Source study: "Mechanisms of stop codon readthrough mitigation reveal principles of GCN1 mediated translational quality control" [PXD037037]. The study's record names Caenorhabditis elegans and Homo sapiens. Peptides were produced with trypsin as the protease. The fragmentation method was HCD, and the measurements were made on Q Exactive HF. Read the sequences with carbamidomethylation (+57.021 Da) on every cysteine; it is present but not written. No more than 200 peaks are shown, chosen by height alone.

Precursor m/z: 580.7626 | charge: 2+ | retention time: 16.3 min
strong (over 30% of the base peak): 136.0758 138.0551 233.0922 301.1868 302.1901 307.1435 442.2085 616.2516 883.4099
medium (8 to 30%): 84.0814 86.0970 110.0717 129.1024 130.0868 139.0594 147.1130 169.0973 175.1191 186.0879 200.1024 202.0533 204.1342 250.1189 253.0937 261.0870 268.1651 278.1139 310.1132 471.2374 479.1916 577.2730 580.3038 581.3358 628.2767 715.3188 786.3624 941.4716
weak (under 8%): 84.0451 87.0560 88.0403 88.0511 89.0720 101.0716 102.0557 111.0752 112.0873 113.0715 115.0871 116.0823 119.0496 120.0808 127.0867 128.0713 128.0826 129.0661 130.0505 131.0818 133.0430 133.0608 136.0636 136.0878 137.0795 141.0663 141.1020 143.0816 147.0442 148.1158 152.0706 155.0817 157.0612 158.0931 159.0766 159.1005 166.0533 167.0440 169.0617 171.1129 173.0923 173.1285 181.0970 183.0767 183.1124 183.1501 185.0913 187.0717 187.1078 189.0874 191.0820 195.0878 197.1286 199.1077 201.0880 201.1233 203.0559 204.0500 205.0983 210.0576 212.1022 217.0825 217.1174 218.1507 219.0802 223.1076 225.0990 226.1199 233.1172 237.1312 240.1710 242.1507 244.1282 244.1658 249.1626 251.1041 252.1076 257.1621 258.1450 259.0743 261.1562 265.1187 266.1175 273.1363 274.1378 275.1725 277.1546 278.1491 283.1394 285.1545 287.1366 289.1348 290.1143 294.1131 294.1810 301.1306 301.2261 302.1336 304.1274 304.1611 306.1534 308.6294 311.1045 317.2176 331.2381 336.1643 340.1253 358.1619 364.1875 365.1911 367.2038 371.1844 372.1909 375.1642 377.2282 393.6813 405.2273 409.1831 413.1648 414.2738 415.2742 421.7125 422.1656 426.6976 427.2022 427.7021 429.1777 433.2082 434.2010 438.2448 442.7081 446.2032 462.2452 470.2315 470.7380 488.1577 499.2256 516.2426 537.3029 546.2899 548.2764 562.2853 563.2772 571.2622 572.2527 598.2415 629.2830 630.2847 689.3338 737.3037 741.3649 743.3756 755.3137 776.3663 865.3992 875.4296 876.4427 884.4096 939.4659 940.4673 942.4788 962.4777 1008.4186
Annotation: 147.1130 = y1, 307.1435 = y2, 479.1916 = y4, 616.2516 = y5, 308.6294 = y5 2+, 715.3188 = y6, 358.1619 = y6 2+, 786.3624 = y7, 393.6813 = y7 2+, 883.4099 = y8, 442.2085 = y8 2+, 499.2256 = y9 2+, 278.1139 = b2, 375.1642 = b3, 446.2032 = b4, 129.1024 = y1-H2O, 130.0868 = y1-NH3, 289.1348 = y2-H2O, 290.1143 = y2-NH3, 598.2415 = y5-H2O, 865.3992 = y8-H2O, 433.2082 = y8-H2O 2+, 261.0870 = b2-NH3, 429.1777 = b4-NH3, 250.1189 = a2, 572.2527 = precursor-NH3 2+, 268.1651 = internal PAV, 283.1394 = internal NPA, 310.1132 = internal HGD, 365.1911 = internal AVHG, 405.2273 = internal PAVH, 409.1831 = internal VHGD, 462.2452 = internal PAVHG, 577.2730 = internal PAVHGD, 84.0814 = immonium K-NH3, 87.0560 = immonium N, 88.0403 = immonium D, 110.0717 = immonium H, 133.0430 = immonium C(cam), 136.0758 = immonium Y, 111.0752 = immonium H iso1, 137.0795 = immonium Y iso1, 148.1158 = y1 iso1, 442.7081 = y8 2+ iso1, 884.4096 = y8 iso1
Top hit: YNPAVHGDCK (confidence 0.99)
Monoisotopic mass: 1159.5080 Da
Mass error: +2.2 ppm
Cleavages seen: 8 of 9
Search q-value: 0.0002
From protein: Chitin-binding type-2 domain-containing protein (C39D10.7, Q18529)
Position in protein: 331-340
Precursor neutral mass: 1159.511 Da
Another precursor seems to contribute: NAVVSGSGQNAR [z=2] - 175.1191 = y1, 186.0879 = b2, 285.1545 = b3, 689.3338 = y7, 776.3663 = y8, 875.4296 = y9